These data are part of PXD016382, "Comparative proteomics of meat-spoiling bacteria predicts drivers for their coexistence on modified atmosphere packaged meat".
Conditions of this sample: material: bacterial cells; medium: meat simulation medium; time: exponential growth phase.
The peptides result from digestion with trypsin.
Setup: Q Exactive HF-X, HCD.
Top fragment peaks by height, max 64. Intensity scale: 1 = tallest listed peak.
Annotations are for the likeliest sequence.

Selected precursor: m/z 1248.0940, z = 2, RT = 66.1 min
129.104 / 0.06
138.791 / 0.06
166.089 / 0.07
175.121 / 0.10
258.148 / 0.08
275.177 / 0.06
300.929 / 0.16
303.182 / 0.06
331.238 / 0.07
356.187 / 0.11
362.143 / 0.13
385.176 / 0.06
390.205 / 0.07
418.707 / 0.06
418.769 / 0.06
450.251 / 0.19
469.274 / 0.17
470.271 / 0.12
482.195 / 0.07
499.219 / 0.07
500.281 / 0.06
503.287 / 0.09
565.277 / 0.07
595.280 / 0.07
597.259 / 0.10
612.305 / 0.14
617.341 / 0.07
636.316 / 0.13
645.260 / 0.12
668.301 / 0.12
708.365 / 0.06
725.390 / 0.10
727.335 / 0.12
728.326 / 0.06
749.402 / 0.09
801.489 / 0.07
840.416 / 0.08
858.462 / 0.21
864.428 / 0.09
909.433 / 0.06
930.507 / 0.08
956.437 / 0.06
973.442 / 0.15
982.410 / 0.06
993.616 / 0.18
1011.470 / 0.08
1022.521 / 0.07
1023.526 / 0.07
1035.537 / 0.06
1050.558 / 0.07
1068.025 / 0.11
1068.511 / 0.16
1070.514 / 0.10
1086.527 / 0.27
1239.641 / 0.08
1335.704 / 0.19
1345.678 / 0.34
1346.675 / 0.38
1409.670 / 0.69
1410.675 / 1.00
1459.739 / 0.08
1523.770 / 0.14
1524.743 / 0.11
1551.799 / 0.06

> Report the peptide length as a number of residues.
It has 22 residues.

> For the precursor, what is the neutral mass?
A neutral mass of 2494.173 Da follows from (m/z − 1.00728) × 2.

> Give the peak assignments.
- 175.121: y1
- 303.182: y2
- 362.143: b3
- 385.176: int PGET
- 450.251: y3
- 499.219: int PGETN
- 565.277: y4
- 612.305: int PGETNL
- 636.316: y5
- 645.260: b6
- 749.402: y6
- 864.428: y7
- 973.442: b9
- 1011.470: y8
- 1022.521: b10-CH4SO
- 1023.526: b10-CH4SO 13C
- 1068.511: b10-H2O
- 1086.527: b10
- 1345.678: y12-CH4SO
- 1346.675: y12-CH4SO 13C
- 1409.670: y12
- 1410.675: y12 13C

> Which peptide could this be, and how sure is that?
VM(+15.99)DPGETNLLPGMLM(+15.99)DIADFQR
Match probability: 85%
Alternatives: none of these - 15%

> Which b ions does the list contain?
b3, b6, b9 and b10.